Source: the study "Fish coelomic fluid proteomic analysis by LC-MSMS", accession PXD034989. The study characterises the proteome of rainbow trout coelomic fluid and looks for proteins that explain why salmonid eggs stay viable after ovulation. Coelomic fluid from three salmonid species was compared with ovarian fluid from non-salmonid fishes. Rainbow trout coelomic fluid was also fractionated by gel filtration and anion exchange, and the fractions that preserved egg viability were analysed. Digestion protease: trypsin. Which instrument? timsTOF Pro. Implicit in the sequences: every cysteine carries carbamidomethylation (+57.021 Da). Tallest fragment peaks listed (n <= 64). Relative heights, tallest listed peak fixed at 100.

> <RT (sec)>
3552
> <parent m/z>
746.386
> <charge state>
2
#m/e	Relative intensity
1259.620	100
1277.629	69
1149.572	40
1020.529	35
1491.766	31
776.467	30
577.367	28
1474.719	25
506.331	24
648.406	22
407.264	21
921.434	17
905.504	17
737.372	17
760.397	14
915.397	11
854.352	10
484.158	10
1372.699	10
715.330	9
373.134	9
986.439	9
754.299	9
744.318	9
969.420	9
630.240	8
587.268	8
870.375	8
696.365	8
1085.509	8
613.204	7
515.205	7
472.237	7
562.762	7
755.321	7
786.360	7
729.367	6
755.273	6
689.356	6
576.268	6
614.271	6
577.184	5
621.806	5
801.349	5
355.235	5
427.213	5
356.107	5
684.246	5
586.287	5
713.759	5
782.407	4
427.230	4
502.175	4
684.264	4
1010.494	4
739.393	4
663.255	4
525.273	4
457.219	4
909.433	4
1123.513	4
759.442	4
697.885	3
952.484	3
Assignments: y11-H2O 1259.620, y11 1277.629, y10 1149.572, y9 1020.529, precursor 1491.766, y7 776.467, y5 577.367, y4 506.331, y6 648.406, y3 407.264, y8 905.504, precursor-H2O++ 737.372, b8 915.397, y12-H2O 1372.699, int. QED 373.134, b9 986.439, b9-NH3 969.420, b5 587.268, b10 1085.509, b4 472.237, int. QEDE 502.175, y7-NH3 759.442
Best candidate: TLQEDEQAAVFLK
Confidence: 99%
Formula: C66H106N16O23; Calculated mass: 1490.7617 Da; Share of listed intensity explained: 64%; Protein: Hephaestin (cp, A0A8C9YR00); Order not fixed by the main ion series: T1-L2, F11-K13